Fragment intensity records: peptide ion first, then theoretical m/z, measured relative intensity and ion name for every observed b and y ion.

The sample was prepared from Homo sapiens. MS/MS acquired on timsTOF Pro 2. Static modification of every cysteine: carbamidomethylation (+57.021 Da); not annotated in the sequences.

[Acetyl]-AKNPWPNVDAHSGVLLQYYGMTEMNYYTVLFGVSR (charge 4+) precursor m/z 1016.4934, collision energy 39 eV
262.151:58[y2]  361.219:39[y3]  418.241:49[y4]  475.248:47[b8(2+)]  565.309:66[y5]
602.822:28[y10(2+)]  636.810:45[b11(2+)]  659.843:33[y11(2+)]  678.393:97[y6]  758.371:36[b14(2+)]
777.462:37[y7]  814.913:38[b15(2+)]  840.409:84[y14(2+)]  871.455:39[b16(2+)]  878.509:56[y8]
934.440:51[y16(2+)]  935.484:37[b17(2+)]  1015.971:18[y17(2+)]  1017.016:57[b18(2+)]  1041.573:59[y9]
1097.503:34[y18(2+)]  1098.547:36[b19(2+)]  1127.058:5[b20(2+)]  1161.532:58[y19(2+)]  1192.578:100[b21(2+)]
1204.636:34[y10]  1243.102:44[b22(2+)]  1307.623:74[b23(2+)]  1318.679:25[y11]  1359.644:5[b12]
1373.144:26[b24(2+)]  1430.165:50[b25(2+)]  1449.719:20[y12]  1578.762:22[y13]

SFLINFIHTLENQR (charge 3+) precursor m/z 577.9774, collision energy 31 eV
235.108:93[b2]  579.307:76[y9(2+)]  636.328:76[y10(2+)]  659.347:55[y5]  692.870:72[y11(2+)]
749.412:100[y12(2+)]  760.395:82[y6]  897.454:43[y7]  1010.538:22[y8]

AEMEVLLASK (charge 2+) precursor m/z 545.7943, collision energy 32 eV
201.087:13[b2]  234.145:15[y2]  305.182:60[y3]  332.127:68[b3]  418.266:32[y4]
461.170:29[b4]  531.350:39[y5]  560.238:11[b5]  630.419:52[y6]  673.323:9[b6]
759.461:67[y7]  786.407:14[b7]  857.444:9[b8]  890.502:100[y8]  944.476:7[b9]
1019.544:28[y9]

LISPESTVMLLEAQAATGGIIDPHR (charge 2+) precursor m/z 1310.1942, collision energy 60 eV
409.231:68[y3]  524.258:69[y4]  627.335:51[b6]  637.342:61[y5]  728.383:79[b7]
807.447:71[y7]  827.451:77[b8]  864.469:54[y8]  958.491:56[b9]  965.516:34[y9]
1036.553:55[y10]  1071.575:77[b10]  1107.591:61[y11]  1184.660:42[b11]  1235.649:48[y12]
1306.686:56[y13]  1384.739:9[b13]  1435.729:100[y14]  1661.897:44[y16]

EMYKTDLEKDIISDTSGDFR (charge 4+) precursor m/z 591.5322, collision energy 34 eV
322.187:52[y2]  494.236:79[y4]  581.268:40[y5]  627.290:65[b10(2+)]  653.296:73[b5]
682.315:45[y6]  683.832:100[b11(2+)]  797.342:42[y7]  841.403:18[b14(2+)]  884.374:39[y8]
1010.450:54[b8]  1138.545:47[b9]  1366.656:15[b11]

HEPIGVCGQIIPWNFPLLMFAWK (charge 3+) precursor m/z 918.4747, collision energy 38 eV
546.269:100[b10(2+)]  551.298:64[y4]  633.336:25[b6]  978.446:54[b9]  1091.530:34[b10]
1175.597:7[b20(2+)]  1204.614:70[b11]

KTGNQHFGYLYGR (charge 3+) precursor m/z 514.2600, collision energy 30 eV
395.204:52[y3]  508.288:55[y4]  529.273:32[b5]  656.315:82[y11(2+)]  666.332:42[b6]
671.351:29[y5]  706.839:100[y12(2+)]  728.373:72[y6]  875.441:84[y7]  1012.500:44[y8]

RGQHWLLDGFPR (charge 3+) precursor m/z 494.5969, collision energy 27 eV
333.167:64[b5(2+)]  342.188:69[b3]  389.709:100[b6(2+)]  446.251:67[b7(2+)]  476.262:30[y4]
479.247:81[b4]  591.289:66[y5]  665.327:33[b5]  704.373:79[y6]  778.411:51[b6]
817.457:46[y7]  1003.536:36[y8]

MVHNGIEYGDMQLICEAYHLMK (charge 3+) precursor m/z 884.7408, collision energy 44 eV
231.116:56[b2]  278.153:38[y2]  368.175:34[b3]  391.187:30[b7(2+)]  391.237:28[y3]
482.218:27[b4]  501.229:35[b9(2+)]  526.239:73[y8(2+)]  528.296:54[y4]  539.240:32[b5]
558.743:42[b10(2+)]  582.781:42[y9(2+)]  624.263:30[b11(2+)]  639.323:33[y10(2+)]  652.324:18[b6]
688.292:92[b12(2+)]  691.360:42[y5]  744.834:32[b13(2+)]  762.397:76[y6]  768.872:39[y12(2+)]
781.366:33[b7]  801.376:17[b14(2+)]  826.386:20[y13(2+)]  881.391:34[b15(2+)]  891.439:9[y7]
936.428:32[y15(2+)]  944.429:8[b8]  1001.451:3[b9]  1051.470:100[y8]  1062.963:15[b18(2+)]
1086.002:26[y18(2+)]  1116.478:81[b10]  1143.024:14[y19(2+)]  1164.554:27[y9]  1211.553:33[y20(2+)]
1247.518:25[b11]  1277.638:15[y10]  1375.577:25[b12]  1405.697:22[y11]  1601.745:23[b14]